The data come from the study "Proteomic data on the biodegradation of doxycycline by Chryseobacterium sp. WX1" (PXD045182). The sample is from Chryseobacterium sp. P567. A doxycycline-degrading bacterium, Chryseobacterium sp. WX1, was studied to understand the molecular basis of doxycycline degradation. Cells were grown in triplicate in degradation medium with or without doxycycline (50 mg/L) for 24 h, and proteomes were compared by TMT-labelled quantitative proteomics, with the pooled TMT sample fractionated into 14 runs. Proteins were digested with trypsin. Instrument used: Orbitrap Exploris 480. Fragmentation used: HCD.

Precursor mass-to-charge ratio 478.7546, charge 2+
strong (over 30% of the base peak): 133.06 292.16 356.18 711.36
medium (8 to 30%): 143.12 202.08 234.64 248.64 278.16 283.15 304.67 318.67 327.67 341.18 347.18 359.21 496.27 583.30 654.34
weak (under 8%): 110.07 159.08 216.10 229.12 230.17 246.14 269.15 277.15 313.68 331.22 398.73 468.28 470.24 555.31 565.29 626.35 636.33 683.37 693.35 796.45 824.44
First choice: (+229.16)-EHSAGLN
Probability correct: 0.99
PTMs: a TMT 6/10/11-plex tag on the N-terminus; Formula: C37[13C]4H66N11[15N]O14; Monoisotopic mass: 955.4926 Da; Intensity explained: 68%; Precursor neutral mass: 955.495 Da
Annotation: 356.18 = b5++; 711.36 = b5; 133.06 = y1; 496.27 = b2; 318.67 = b4-H2O++; 327.67 = b4++; 654.34 = b4; 583.30 = b3; 347.18 = b5-H2O++; 359.21 = b1; 796.45 = a6; 110.07 = H immonium; 468.28 = a2; 246.14 = y2; 565.29 = b3-H2O; 230.17 = whole tag; 824.44 = b6; 626.35 = a4; 216.10 = internal-SAG; 636.33 = b4-H2O; 555.31 = a3; 229.12 = y2-NH3; 470.24 = precursor-NH3++; 331.22 = a1; 683.37 = a5; 693.35 = b5-H2O; 159.08 = internal-SA